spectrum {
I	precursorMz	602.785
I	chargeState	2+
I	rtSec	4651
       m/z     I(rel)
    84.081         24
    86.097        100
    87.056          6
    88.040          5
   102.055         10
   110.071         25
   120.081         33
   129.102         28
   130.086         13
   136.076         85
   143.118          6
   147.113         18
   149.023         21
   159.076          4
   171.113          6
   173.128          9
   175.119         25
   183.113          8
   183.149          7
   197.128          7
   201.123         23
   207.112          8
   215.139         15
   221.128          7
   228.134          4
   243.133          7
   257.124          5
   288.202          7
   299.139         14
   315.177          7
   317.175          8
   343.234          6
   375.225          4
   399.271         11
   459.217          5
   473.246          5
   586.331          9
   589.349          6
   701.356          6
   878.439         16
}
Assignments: imm. L/I (86.097), imm. D (88.040), imm. Y (136.076), internal AV-CO (143.118), internal AV (171.113), y1 (175.119), a2 (299.139), y5 (589.349), y8 (878.439)
Putative peptide: YYSSDMLAVR
Match probability: 0.90
Share of listed intensity explained: 43%; Cleavages seen: 3 of 9; Precursor neutral mass: 1203.555 Da

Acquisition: The sample material stems from Schistosoma mansoni. Experimental condition: material: male head; time: adult, 45 days after mouse infection; sex: male. The peptides result from digestion with trypsin.